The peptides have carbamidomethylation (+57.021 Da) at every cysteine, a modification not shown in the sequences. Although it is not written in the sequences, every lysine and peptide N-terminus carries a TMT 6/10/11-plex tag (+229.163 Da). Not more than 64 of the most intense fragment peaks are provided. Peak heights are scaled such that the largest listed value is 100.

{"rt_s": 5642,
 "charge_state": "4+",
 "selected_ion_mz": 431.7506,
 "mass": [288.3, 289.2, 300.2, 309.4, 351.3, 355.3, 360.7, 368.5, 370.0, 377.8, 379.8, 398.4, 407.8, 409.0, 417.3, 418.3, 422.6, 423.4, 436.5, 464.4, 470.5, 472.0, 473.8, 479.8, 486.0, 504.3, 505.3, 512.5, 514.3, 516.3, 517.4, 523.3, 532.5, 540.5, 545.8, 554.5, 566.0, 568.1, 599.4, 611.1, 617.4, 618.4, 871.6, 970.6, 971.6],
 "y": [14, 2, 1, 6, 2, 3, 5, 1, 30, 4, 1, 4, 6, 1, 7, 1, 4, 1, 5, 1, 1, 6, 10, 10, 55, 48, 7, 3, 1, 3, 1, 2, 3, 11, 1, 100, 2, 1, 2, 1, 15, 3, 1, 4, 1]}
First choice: RWEGLVHISELR, probability 99%
Modifications: only the fixed ones
Elemental formula: C75[13C]4H127N22[15N]O20
Calculated mass: 1722.9732 Da
Mass error: +0.0 ppm
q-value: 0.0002
Protein: ATP-dependent RNA helicase DHX8 (DHX8, Q14562)
Taxon: Homo sapiens
Order taken from the database: R1-E3, G4-L5, L11-R12
Ions assigned: [(288.3, "y2"), (309.4, "y5^2+"), (370.0, "b7^3+"), (377.8, "y6^2+"), (417.3, "y3"), (418.3, "y3 M+1"), (436.5, "b5^2+"), (473.8, "b10-H2O^3+"), (479.8, "b10^3+"), (486.0, "b6^2+"), (504.3, "y4"), (505.3, "y4 M+1"), (512.5, "y9^2+"), (554.5, "b7^2+"), (617.4, "y5"), (618.4, "y5 M+1"), (970.6, "b6"), (971.6, "b6 M+1")]

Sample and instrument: The sample is from Homo sapiens. The sample: run type: fraction series; strain: Jurkat; material: cells; health: T-cell acute lymphoblastic leukemia cell line; time: 4 hours; tmt channels: vehicle (DMSO) x3, ALV1 1 µM, ALV2 1 µM; fraction: 16. Enzyme: trypsin. Instrument = Orbitrap Fusion Lumos; fragmentation = CID. MS2 resolution: low (0.5 m/z tolerance).